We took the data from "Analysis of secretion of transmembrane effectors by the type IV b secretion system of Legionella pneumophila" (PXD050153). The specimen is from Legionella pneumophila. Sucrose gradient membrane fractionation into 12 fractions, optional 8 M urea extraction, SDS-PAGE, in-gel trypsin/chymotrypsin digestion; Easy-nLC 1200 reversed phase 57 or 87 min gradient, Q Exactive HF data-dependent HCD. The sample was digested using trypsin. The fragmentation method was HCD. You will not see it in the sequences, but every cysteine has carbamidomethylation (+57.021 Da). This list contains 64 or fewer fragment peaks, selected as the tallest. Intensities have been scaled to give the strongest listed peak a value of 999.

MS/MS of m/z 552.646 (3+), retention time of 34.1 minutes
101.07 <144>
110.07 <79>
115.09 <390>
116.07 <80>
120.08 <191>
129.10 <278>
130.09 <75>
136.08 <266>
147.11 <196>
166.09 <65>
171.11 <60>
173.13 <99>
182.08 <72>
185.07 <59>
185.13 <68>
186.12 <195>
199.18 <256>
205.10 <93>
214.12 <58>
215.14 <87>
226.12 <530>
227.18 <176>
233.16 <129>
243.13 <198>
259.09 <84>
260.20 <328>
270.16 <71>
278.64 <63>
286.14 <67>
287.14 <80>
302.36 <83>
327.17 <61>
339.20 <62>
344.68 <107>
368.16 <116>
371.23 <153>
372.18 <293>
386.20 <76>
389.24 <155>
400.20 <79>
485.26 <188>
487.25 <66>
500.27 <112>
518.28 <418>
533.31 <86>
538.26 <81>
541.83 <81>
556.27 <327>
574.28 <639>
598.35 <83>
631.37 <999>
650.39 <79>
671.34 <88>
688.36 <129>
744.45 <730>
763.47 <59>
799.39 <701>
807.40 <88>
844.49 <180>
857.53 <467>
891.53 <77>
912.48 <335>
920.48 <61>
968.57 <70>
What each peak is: imm Q = 101.07, y1-H2O = 129.10, y1-NH3 = 130.09, y1 = 147.11, int. LI-CO = 199.18, int. IE-CO = 215.14, int. PQ = 226.12, int. LI = 227.18, int. IE = 243.13, int. EE = 259.09, y2 = 260.20, b5-H2O²⁺ = 278.64, int. TSP = 286.14, b6-H2O²⁺ = 327.17, int. PQL = 339.20, y3-H2O = 371.23, int. IEE = 372.18, b3 = 386.20, y3 = 389.24, b7²⁺ = 400.20, int. IIEE = 485.26, b4 = 487.25, y4-H2O = 500.27, y4 = 518.28, y9-NH3²⁺ = 533.31, y9²⁺ = 541.83, b5-H2O = 556.27, b5 = 574.28, y5 = 631.37, b6 = 671.34, y6 = 744.45, b7 = 799.39, y7 = 857.53, b8 = 912.48, y8-NH3 = 968.57
Potential peptides:
* KEQTSPQLIIEELK (confidence 99%)
Calculated monoisotopic mass: 1654.9142 Da
Share of listed intensity explained: 73%
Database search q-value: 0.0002
Measured neutral mass: 1654.916 Da
Cleavage: one end was not made by the enzyme
Residues the ladder does not order: K1-Q3